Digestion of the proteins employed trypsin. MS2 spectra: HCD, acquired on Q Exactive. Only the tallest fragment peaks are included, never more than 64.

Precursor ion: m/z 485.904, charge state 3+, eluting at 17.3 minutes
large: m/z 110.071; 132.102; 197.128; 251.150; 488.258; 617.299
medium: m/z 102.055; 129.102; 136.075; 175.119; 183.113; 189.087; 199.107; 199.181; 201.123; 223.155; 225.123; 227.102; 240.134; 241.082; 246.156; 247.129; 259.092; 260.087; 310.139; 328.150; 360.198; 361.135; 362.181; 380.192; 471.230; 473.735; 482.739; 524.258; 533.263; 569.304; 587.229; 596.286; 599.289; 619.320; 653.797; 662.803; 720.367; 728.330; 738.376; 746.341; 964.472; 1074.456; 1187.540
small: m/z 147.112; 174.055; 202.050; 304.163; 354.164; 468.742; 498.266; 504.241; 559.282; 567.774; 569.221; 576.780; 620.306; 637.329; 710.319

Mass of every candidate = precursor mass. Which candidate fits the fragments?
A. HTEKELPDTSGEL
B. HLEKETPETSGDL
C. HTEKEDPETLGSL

Answer B: HLEKETPETSGDL. The b and y ion matches total 3 for A, 11 for B and 3 for C.

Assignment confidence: 0.99
Fragment annotation: imm E = 102.055 | imm H = 110.071 | y1 = 132.102 | internal-TS = 189.087 | internal-TP = 199.107 | a2 = 223.155 | internal-PE = 227.102 | y2 = 247.129 | b2 = 251.150 | internal-SGD = 260.087 | internal-ETP-H2O = 310.139 | internal-ETP = 328.150 | internal-TSGD = 361.135 | b3-H2O = 362.181 | b3 = 380.192 | b8-H2O²⁺ = 473.735 | b8²⁺ = 482.739 | b9-H2O²⁺ = 524.258 | b9²⁺ = 533.263 | b10-H2O²⁺ = 567.774 | b10²⁺ = 576.780 | internal-PETSGD = 587.229 | b11-H2O²⁺ = 596.286 | b5-H2O = 619.320 | b5-NH3 = 620.306 | b5 = 637.329 | b12-H2O²⁺ = 653.797 | b12²⁺ = 662.803 | b6-H2O = 720.367 | b6 = 738.376 | b8 = 964.472 | y11-H2O = 1187.540